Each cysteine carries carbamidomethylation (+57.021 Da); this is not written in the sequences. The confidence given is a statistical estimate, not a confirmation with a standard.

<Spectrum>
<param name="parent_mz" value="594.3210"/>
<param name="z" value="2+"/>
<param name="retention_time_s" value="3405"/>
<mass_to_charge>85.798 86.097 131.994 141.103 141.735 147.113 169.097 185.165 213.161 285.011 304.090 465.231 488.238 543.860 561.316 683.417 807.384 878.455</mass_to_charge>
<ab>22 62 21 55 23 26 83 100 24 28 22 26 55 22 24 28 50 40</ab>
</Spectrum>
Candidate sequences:
1. IVPAMDVEVSK | strong
Modified residues: none | Formula: C52H90N12O17S | Calculated monoisotopic mass: 1186.6268 Da | Precursor mass error: +0.6 ppm | Bond coverage: 4 of 10 | From protein: Dihydrolipoyl dehydrogenase (lpdA, A0A0H2ZLP5) | Position in protein: 307-317 | Observed mass: 1186.627 Da
Fragment matches: 86.097 Imm-L/I, 147.113 y1, 169.097 PA internal, 185.165 a2, 213.161 b2, 488.238 y9²⁺, 561.316 y5, 807.384 y7

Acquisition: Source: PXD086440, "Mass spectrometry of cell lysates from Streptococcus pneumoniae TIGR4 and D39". The study's record names Streptococcus pneumoniae TIGR4 and Streptococcus pneumoniae D39. Protein cleavage by trypsin. Acquisition was done on Q Exactive HF.